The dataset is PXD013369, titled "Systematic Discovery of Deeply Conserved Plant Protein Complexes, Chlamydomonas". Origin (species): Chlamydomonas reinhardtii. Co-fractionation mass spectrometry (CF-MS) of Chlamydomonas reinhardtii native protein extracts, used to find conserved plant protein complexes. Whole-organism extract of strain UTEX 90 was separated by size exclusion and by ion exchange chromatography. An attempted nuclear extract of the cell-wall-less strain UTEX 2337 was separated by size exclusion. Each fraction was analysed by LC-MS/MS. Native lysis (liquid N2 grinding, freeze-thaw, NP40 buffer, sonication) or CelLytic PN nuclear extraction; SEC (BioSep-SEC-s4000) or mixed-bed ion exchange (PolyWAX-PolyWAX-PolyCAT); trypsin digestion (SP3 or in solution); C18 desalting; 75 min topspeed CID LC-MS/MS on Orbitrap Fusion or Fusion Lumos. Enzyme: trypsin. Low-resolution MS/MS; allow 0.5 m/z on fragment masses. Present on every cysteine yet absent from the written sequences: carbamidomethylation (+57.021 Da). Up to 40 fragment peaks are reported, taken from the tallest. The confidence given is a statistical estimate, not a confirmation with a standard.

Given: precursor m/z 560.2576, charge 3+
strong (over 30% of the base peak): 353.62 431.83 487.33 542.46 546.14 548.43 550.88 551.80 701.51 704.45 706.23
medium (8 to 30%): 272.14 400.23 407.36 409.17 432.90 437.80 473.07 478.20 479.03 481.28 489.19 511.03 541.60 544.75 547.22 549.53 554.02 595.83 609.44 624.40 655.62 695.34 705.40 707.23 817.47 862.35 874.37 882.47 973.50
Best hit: RQCTATVGVCGGCPR
P(correct): 99%
Runners-up: -
Formula: C64H111N25O22S3
Precursor error: +0.7 ppm
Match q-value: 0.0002
Stretches of unproven order: R1-T6, C10-G11, P14-R15
Fragment ions: 487.33 (b9++); 706.23 (y6+); 546.14 (y5+ or b4+); 704.45 (b13++); 431.83 (y8++); 353.62 (y6++); 707.23 (y6+ isotope); 478.20 (b9-H2O++); 624.40 (b12++); 272.14 (y2+); 400.23 (b7-H2O++); 817.47 (b7+); 595.83 (b11++); 695.34 (b13-H2O++); 437.80 (b8++); 489.19 (y4+); 874.37 (b8+); 409.17 (b7++); 481.28 (y9++); 862.35 (y8+); 973.50 (b9+)